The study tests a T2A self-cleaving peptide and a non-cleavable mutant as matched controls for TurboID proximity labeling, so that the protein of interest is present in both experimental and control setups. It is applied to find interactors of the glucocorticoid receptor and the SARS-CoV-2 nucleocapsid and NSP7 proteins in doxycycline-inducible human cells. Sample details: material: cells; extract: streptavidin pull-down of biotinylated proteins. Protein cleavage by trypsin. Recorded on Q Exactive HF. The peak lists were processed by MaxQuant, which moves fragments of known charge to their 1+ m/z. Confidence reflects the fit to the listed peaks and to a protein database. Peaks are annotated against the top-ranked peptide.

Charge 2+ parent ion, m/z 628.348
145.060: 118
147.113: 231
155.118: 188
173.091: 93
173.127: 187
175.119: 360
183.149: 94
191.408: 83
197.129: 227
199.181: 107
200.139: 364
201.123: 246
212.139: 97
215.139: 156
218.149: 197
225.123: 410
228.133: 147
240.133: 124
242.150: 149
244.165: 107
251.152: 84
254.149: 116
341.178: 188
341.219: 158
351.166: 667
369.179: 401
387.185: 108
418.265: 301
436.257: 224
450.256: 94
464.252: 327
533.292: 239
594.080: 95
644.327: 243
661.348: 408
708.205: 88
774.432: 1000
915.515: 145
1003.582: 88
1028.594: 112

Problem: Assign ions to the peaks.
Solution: 147.113 [y1 +K], 218.149 [y2 +A], 418.265 [y4 +SL], 533.292 [y5 +D], 661.348 [y6 +Q], 774.432 [y7 +L], 225.123 [b2 +[Gln->pyro-Glu]-QL], 369.179 [b4 +GS], 200.139 [y2-H2O], 201.123 [y2-NH3], 644.327 [y6-NH3], 351.166 [b4-H2O], 464.252 [b5-H2O], 197.129 [a2], 254.149 [a3], 145.060 [internal GS], 242.150 [internal LQ], 387.185 [internal DSLA]

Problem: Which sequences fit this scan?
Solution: [Gln->pyro-Glu]-QLGSILQDSLAK, probability 99%